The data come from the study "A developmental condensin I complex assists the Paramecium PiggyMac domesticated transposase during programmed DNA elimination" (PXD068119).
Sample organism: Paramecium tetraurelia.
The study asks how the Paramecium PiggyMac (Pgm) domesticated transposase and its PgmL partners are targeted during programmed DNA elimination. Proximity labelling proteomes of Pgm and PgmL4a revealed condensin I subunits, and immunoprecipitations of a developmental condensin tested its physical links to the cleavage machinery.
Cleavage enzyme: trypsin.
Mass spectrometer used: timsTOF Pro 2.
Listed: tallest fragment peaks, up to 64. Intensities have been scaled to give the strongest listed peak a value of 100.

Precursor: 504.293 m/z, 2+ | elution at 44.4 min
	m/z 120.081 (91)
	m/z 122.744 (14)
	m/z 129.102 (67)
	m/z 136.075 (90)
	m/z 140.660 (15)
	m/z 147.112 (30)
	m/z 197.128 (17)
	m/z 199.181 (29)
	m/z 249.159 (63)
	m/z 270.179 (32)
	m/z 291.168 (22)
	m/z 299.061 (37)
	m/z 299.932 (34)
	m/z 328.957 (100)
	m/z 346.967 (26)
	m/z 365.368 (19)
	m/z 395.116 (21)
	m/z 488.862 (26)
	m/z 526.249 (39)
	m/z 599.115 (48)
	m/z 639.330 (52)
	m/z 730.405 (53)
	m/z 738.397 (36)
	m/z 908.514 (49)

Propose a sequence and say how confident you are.
VGLVIYESK
Match probability: 0.99

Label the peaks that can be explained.
129.102: a(2); 136.075: imm. Y; 147.112: y(1); 270.179: b(3); 526.249: y(4); 639.330: y(5); 738.397: y(6); 908.514: y(8)

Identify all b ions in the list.
b3.

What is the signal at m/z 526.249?
m/z 526.249 is y(4): the last 4 residues (YESK), charge 1+.

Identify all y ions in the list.
y1, y4, y5, y6 and y8.